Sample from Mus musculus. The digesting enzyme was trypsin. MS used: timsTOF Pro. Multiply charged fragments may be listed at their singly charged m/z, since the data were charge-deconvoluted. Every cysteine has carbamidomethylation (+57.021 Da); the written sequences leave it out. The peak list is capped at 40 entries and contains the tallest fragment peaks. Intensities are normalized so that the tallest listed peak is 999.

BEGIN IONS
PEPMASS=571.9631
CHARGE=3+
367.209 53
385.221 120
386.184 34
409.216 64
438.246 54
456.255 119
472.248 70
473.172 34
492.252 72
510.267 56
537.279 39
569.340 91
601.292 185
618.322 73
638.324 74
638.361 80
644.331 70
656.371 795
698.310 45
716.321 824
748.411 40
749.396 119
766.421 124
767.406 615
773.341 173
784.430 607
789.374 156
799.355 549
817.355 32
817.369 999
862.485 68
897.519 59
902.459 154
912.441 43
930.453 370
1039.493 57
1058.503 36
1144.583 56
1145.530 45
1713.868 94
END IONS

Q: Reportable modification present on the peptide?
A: Negative.

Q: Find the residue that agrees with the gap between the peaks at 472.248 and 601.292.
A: The distance between the peaks is 129.044, which fits the residue mass of glutamate (E), 129.043.

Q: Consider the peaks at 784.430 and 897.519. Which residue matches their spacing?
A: Gap of 113.089 observed, consistent with residue mass 113.084 for leucine or isoleucine (L/I).

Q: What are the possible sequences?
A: LRDSEDTLQSLAHTK 0.99

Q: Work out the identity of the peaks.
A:
817.37	b7+
716.32	b6+
656.37	y6+
767.41	y7-NH3+
784.43	y7+
799.36	b7-H2O+
930.45	b8+
601.29	b5+
789.37	a7+
902.46	a8+
766.42	y7-H2O+
385.22	b3+
456.26	y4+
1713.87	precursor+
569.34	y5+
638.36	y6-H2O+
472.25	b4+
409.22	SLAH internal
897.52	y8+
438.25	y4-H2O+
367.21	b3-H2O+
1145.53	b10+
698.31	b6-H2O+
912.44	b8-H2O+
1058.50	b9+

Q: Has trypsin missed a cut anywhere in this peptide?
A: Uncut after R2; total 1.

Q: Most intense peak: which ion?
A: m/z 817.369 is labelled b7+, which refers to the first 7 residues (LRDSEDT), charge 1+.

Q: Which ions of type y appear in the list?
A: y4, y5, y6, y7 and y8.